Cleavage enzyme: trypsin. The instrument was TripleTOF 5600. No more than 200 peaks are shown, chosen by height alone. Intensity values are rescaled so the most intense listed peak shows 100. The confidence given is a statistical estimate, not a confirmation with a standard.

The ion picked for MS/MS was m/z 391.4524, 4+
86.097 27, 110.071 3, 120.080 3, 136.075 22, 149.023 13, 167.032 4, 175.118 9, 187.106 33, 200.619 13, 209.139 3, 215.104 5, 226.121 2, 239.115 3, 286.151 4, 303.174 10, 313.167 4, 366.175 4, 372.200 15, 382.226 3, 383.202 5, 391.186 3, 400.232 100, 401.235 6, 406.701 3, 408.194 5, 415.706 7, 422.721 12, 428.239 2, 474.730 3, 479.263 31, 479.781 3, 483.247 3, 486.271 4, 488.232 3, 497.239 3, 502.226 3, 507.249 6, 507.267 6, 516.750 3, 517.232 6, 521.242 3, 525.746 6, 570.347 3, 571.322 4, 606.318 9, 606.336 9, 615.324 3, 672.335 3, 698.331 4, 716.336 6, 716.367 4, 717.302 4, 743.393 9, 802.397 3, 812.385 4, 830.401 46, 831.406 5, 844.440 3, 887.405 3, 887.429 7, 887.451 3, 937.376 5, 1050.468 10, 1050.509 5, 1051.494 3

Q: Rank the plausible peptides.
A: LTRDETNYGIPQR (prob. 99%)

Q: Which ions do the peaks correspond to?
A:
86.097 L/I immonium
136.075 Y immonium
175.118 y1
200.619 y3^2
286.151 y2-NH3
303.174 y2
383.202 y3-NH3
400.232 y3
401.235 y3 iso1
406.701 b7-H2O^2
415.706 b7^2
486.271 b4
488.232 b8-H2O^2
497.239 b8^2
502.226 internal TRDE
516.750 b9-H2O^2
517.232 b9-NH3^2
525.746 b9^2
570.347 y5
716.367 b6
812.385 b7-H2O
830.401 b7
831.406 b7 iso1
1050.468 b9